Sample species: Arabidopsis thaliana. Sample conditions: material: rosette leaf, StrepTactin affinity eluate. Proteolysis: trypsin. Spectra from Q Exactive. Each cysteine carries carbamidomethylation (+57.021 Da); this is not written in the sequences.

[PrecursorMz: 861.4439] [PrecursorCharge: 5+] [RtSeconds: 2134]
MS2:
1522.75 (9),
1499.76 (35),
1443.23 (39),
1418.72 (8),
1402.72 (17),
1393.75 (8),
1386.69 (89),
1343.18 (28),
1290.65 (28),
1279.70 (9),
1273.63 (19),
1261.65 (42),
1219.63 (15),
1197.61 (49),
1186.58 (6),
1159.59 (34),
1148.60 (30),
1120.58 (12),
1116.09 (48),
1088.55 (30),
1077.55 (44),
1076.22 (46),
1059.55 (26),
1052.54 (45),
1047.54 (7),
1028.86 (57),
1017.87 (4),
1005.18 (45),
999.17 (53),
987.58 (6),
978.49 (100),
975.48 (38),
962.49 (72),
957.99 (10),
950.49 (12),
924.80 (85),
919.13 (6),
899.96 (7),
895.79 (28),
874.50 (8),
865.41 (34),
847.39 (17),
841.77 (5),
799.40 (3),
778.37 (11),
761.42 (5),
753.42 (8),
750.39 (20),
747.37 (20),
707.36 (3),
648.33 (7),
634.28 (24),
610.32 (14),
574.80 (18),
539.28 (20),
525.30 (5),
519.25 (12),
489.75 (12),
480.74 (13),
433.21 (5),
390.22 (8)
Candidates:
* LRYTDESLVAAAQLSYQYISDRFLPDKAIDLIDEAGSR (99%)
PTMs: none | Calculated mass: 4302.1808 Da | Intensity explained: 88% | Bonds covered: 22 of 37 | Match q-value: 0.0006 | Residues whose order the peaks leave open: L1-E6, S20-L24, D26-K27, D30-L31, E34-R38
Fragment matches: [(519.25, "y5"), (634.28, "y6"), (747.37, "y7"), (975.48, "y9"), (1088.55, "y10"), (1159.59, "y11"), (1402.72, "y13"), (1499.76, "y14"), (750.39, "y14++"), (1059.55, "y19++"), (1116.09, "y20++"), (1197.61, "y21++"), (1261.65, "y22++"), (1343.18, "y23++"), (895.79, "y23+++"), (1386.69, "y24++"), (924.80, "y24+++"), (1443.23, "y25++"), (962.49, "y25+++"), (1005.18, "y26+++"), (1028.86, "y27+++"), (1052.54, "y28+++"), (1076.22, "y29+++"), (778.37, "b6"), (865.41, "b7"), (433.21, "b7++"), (978.49, "b8"), (489.75, "b8++"), (1077.55, "b9"), (539.28, "b9++"), (1148.60, "b10"), (574.80, "b10++"), (1219.63, "b11"), (610.32, "b11++"), (1290.65, "b12"), (1418.72, "b13"), (847.39, "b7-H2O"), (480.74, "b8-H2O++"), (1273.63, "b12-NH3"), (950.49, "a8")]